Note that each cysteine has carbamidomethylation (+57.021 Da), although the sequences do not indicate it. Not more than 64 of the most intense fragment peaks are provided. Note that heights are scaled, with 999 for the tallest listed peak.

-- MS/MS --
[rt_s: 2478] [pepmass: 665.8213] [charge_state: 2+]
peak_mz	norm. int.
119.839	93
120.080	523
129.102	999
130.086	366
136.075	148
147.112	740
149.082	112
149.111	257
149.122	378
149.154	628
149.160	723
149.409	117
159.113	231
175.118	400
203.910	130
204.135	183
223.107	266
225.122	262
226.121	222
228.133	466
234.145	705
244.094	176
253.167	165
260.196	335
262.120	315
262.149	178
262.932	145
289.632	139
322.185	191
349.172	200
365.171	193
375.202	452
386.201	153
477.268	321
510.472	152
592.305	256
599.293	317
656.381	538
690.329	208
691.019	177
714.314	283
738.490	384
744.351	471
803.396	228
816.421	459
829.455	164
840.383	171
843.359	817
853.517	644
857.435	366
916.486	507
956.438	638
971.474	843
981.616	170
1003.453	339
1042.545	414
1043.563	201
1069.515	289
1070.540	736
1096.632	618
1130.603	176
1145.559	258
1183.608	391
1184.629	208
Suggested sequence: GGFLIEDAHESR
Match confidence: high
Modified residues: none
Error: -2.5 ppm
Intensity explained: 20%
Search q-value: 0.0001
From protein: Kin of IRRE-like protein 1 (KIRREL1, Q96J84)
Neutral mass: 1329.628 Da
Order not fixed by the main ion series: G1-F3, H9-E10
Explained peaks: 120.08 immonium F, 175.12 y1, 262.12 b3, 262.15 y2, 375.20 b4, 599.29 y5, 714.31 y6, 803.40 b8, 843.36 y7, 956.44 y8, 1069.52 b10

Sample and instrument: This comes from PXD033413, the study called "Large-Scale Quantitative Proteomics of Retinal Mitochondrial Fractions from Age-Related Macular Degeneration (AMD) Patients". The sample was obtained from Homo sapiens. Conditions of this sample: material: retinal pigment epithelium, organelle-enriched fraction; clinical group: early AMD (Minnesota Grading System stage 2). The sample was digested using trypsin. These spectra were measured on Orbitrap Fusion Lumos.